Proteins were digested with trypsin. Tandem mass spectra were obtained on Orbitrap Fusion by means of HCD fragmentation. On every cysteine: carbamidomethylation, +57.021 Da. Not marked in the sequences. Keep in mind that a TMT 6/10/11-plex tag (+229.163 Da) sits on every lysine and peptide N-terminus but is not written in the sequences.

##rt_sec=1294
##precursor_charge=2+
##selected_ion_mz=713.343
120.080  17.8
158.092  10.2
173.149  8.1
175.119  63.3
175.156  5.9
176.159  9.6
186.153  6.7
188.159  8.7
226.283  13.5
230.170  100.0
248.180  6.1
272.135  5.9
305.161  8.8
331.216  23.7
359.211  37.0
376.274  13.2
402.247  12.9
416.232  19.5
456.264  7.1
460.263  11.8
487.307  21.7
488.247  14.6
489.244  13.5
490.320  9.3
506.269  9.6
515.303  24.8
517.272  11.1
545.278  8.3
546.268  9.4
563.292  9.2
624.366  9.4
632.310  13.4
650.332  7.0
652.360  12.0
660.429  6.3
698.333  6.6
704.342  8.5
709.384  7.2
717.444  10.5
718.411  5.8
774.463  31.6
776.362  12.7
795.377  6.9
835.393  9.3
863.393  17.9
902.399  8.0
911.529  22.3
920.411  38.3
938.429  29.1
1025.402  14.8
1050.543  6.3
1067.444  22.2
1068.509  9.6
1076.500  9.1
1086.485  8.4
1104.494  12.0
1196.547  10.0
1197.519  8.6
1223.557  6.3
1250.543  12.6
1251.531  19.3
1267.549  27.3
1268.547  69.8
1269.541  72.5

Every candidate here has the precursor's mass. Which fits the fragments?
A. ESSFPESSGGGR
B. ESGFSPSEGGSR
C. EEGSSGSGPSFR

C fits best. Matched b and y ions stand at 2 for A, 4 for B and 13 for C.

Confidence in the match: 99%
Peak annotations:
cleaved tag 230.17
y1 175.12
b8 920.41
b1 359.21
y10 938.43
a1 331.22
b7 863.39
imm(F) 120.08
b2 488.25
y4-NH3 489.24
b4 632.31
b6 776.36
b10 1104.49
a2 460.26
a3 517.27
y1-NH3 158.09
y4 506.27
y5-NH3 546.27
a7 835.39
y5 563.29
a10 1076.50
y2-NH3 305.16
precursor-H2O 2+ 704.34
b10-H2O 1086.49
b3 545.28
b8-H2O 902.40
y6 650.33